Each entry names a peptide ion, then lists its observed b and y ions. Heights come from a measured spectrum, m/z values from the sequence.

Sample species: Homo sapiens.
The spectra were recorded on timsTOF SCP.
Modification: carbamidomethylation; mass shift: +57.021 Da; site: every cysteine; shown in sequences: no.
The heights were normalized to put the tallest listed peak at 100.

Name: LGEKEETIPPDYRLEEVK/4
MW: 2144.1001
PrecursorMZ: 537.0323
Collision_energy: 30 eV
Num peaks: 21
246.181 3 y2+
375.224 35 y3+
394.195 27 b7++
428.250 34 b4+
468.761 36 y7++
504.266 6 y4+
526.275 20 y8++
557.293 42 b5+
574.801 62 y9++
617.350 40 y5+
623.327 100 y10++
679.869 25 y11++
686.336 25 b6+
730.393 39 y12++
787.383 25 b7+
821.428 33 b14++
936.515 8 y7+
1016.515 20 y17++
1051.542 14 y8+
1148.595 3 y9+
1245.647 3 y10+

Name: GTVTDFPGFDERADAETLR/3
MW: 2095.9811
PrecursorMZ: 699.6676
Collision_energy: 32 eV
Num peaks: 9
359.193 69 b4+
474.219 89 b5+
621.288 83 b6+
690.331 60 y12++
738.857 100 y13++
812.392 59 y14++
869.905 36 y15++
905.400 55 b17++
920.429 61 y16++

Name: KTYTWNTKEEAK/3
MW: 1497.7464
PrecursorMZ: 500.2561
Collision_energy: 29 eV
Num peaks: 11
476.235 72 y4+
512.267 59 b8++
553.777 87 y9++
604.330 83 y5+
641.309 100 b10++
685.833 85 y11++
705.378 59 y6+
794.383 42 b6+
819.421 46 y7+
895.431 38 b7+
1005.500 40 y8+

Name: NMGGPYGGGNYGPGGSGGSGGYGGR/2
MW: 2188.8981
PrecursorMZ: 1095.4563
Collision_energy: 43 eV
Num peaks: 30
246.091 4 b2+
289.162 84 y3+
303.112 37 b3+
360.134 44 b4+
452.225 53 y4+
457.186 50 b5+
509.247 63 y5+
566.268 77 y6+
620.250 26 b6+
653.300 65 y7+
677.271 70 b7+
710.322 44 y8+
734.293 32 b8+
767.343 88 y9+
791.314 24 b9+
854.375 95 y10+
905.357 41 b10+
911.397 52 y11+
968.418 37 y12+
1065.471 100 y13+
1068.420 51 b11+
1122.492 96 y14+
1125.442 42 b12+
1279.516 34 b14+
1285.556 30 y15+
1399.599 9 y16+
1423.570 38 b16+
1456.620 14 y17+
1513.641 19 y18+
1570.663 23 y19+

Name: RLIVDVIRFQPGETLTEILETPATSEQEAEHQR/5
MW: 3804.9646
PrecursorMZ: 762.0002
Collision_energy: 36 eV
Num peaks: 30
303.178 40 y2+
320.662 69 y5++
440.236 61 y3+
557.250 55 y9++
569.279 55 y4+
597.372 35 b5+
607.773 7 y10++
620.880 66 b10++
640.316 57 y5+
643.292 65 y11++
691.818 85 y12++
697.917 54 b12++
742.342 79 y13++
762.438 78 b13++
769.359 52 y6+
806.864 59 y14++
812.962 58 b14++
863.406 76 y15++
869.504 100 b15++
897.417 7 y7+
919.948 12 y16++
920.028 38 b16++
965.625 19 b8+
984.469 44 y17++
984.549 80 b17++
1026.460 12 y8+
1034.993 79 y18++
1041.091 66 b18++
1113.492 47 y9+
1214.540 51 y10+

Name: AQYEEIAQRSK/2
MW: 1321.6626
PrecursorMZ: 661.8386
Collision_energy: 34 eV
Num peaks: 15
234.145 24 y2+
363.166 59 b3+
390.246 61 y3+
492.209 41 b4+
518.305 93 y4+
589.342 100 y5+
621.251 44 b5+
702.426 31 y6+
734.336 36 b6+
805.373 32 b7+
831.468 89 y7+
960.511 62 y8+
1089.532 33 b9+
1123.574 77 y9+
1176.564 54 b10+

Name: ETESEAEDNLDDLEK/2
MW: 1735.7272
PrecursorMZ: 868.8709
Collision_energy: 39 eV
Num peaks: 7
576.215 84 b5+
619.293 100 y5+
647.252 88 b6+
846.420 100 y7+
961.447 62 y8+
1161.527 66 y10+
1348.502 10 b12+

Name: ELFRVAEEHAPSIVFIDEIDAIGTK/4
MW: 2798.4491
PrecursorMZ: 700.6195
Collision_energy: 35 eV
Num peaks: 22
305.182 53 y3+
418.266 19 y4+
489.303 37 y5+
591.799 44 b10++
604.330 88 y6+
640.325 69 b11++
645.372 30 b5+
683.841 41 b12++
716.409 48 b6+
717.398 48 y13++
717.414 100 y7+
740.383 72 b13++
789.917 98 b14++
846.457 73 y8+
863.452 6 b15++
961.484 26 y9+
977.507 80 b17++
978.010 61 y18++
1042.028 67 b18++
1074.568 32 y10+
1111.553 39 b9+
1182.590 41 b10+

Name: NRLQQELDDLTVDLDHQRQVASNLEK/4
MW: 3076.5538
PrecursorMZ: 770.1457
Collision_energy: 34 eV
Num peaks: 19
384.235 87 b3+
385.201 88 b6++
499.257 93 b8++
512.294 32 b4+
556.770 86 b9++
590.314 48 y5+
640.353 63 b5+
655.352 51 y11++
663.836 90 b11++
769.395 56 b6+
769.408 84 y13++
770.884 100 b13++
826.921 66 y14++
827.426 66 b14++
876.455 58 y15++
882.479 46 b7+
1041.035 96 y18++
1098.548 58 y19++
1112.533 44 b9+

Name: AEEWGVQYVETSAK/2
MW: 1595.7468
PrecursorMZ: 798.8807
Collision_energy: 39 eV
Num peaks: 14
305.182 34 y3+
330.130 100 b3+
406.230 30 y4+
516.209 60 b4+
535.272 49 y5+
573.230 26 b5+
634.341 48 y6+
672.299 38 b6+
797.404 52 y7+
925.463 60 y8+
963.421 30 b8+
1024.531 40 y9+
1081.552 27 y10+
1396.674 18 y12+